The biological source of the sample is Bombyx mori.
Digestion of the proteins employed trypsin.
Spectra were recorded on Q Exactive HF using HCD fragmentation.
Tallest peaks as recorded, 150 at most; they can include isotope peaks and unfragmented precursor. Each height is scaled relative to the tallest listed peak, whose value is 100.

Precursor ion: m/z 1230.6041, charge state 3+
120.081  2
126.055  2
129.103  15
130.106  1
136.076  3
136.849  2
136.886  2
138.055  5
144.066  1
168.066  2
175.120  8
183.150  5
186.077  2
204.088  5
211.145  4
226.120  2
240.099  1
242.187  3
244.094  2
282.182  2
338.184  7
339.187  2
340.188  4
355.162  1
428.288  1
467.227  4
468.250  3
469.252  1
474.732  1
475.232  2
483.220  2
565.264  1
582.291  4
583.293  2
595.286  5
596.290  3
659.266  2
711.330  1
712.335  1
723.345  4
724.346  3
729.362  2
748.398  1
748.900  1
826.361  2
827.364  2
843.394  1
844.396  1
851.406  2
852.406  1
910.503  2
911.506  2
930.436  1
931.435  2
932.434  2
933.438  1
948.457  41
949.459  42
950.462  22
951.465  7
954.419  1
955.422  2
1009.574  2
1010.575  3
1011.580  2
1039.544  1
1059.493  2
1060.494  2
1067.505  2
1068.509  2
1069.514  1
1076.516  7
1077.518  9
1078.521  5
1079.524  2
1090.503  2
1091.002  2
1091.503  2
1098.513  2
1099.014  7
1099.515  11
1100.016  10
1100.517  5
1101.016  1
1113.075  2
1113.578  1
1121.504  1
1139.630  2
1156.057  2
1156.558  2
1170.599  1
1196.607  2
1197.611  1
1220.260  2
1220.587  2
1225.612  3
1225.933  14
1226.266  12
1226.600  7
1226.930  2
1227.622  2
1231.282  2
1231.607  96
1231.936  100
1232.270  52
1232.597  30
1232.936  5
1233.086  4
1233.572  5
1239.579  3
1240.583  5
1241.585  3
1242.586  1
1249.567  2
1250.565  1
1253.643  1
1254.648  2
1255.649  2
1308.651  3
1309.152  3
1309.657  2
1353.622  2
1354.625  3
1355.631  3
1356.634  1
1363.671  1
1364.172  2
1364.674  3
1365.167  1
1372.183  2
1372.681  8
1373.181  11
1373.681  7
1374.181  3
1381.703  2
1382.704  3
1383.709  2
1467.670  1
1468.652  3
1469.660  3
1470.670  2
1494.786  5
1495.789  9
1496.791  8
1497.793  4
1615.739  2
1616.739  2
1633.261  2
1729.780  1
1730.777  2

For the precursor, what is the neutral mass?
A neutral mass of 3688.790 Da follows from (m/z − 1.00728) × 3.

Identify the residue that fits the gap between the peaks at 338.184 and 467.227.
Difference 129.043, in line with glutamate (E) (residue mass 129.043).

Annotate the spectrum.
y1 175.12; y2 338.18; y3 467.23; y4 595.29; y5 723.35; y6 851.41; y7 948.46; y7(2+) 474.73; y8 1076.52; y9 1239.58; y10 1353.62; y11 1467.67; y17(2+) 1098.51; b4 428.29; b8 910.50; b9 1009.57; b11 1253.64; b12 1381.70; b13 1494.79; y7-NH3 931.44; y8-NH3 1059.49; b3-H2O 282.18; internal PLE 340.19; internal PEQ 355.16; internal PLEQ 468.25; internal PEQQ 483.22; internal PEQQV 582.29; internal PEQQVE 711.33; internal PLEQNF 729.36; imm F 120.08; imm Y 136.08; y2 isotope 339.19; internal PLEQ isotope 469.25; internal PEQQV isotope 583.29; y4 isotope 596.29; y5 isotope 724.35; y6 isotope 852.41; b8 isotope 911.51; y7-NH3 isotope 932.43; y7-NH3 2nd isotope 933.44; y7 isotope 949.46; y7 2nd isotope 950.46; y7 3rd isotope 951.47; b9 isotope 1010.58; b9 2nd isotope 1011.58; y8-NH3 isotope 1060.49; y8 isotope 1077.52; y8 2nd isotope 1078.52; y8 3rd isotope 1079.52; b11 isotope 1254.65; b11 2nd isotope 1255.65

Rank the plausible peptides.
VSLKPEQQVEDQLPLEQNFNNYQPQQQEYR [99%]